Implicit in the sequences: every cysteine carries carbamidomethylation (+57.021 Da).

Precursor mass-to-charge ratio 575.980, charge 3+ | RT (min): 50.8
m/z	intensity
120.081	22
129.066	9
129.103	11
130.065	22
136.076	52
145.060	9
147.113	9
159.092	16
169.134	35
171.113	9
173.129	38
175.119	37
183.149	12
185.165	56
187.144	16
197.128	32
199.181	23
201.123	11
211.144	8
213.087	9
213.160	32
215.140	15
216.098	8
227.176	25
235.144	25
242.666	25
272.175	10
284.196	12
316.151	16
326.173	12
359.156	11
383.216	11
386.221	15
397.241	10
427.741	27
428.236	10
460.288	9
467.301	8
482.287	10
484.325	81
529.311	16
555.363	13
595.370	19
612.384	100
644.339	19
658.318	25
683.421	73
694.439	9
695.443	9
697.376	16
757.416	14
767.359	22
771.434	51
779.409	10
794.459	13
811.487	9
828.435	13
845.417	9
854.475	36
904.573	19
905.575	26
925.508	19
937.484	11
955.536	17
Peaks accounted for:
ion	m/z
y1 +R	175.119
y4 +PVL	484.325
y4++	242.666
y5 +A	555.363
y6 +G	612.384
y7 +A	683.421
y8 +Q	811.487
y10 +GS	955.536
b2 +IT	215.140
b5 +EQW	658.318
b7 +LG	828.435
y4-NH3	467.301
y8-NH3	794.459
b2-H2O	197.128
b3-H2O	326.173
a2	187.144
int TEQ	359.156
imm(W)	159.092
Top hit: ITEQWLGSQAGAPVLR
Match probability: 99%
Lower-ranked matches: none close
Mods: none
Share of listed intensity explained: 38%
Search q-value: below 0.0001
Species: Frankia alni
Measured neutral mass: 1724.918 Da
Another precursor seems to contribute: IVYVDNDPLVLVHAR (3+), giving b2 213.160, y3 383.216, y4 482.287, y5 595.370, y6 694.439, y8 904.573

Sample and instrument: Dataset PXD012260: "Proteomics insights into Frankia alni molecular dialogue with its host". Source species: Frankia alni ACN14a. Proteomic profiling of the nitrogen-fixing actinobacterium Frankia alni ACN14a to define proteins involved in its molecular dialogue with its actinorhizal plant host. Experimental condition: strain: ACN14a. Enzyme: trypsin. Note that the instrument was Q Exactive.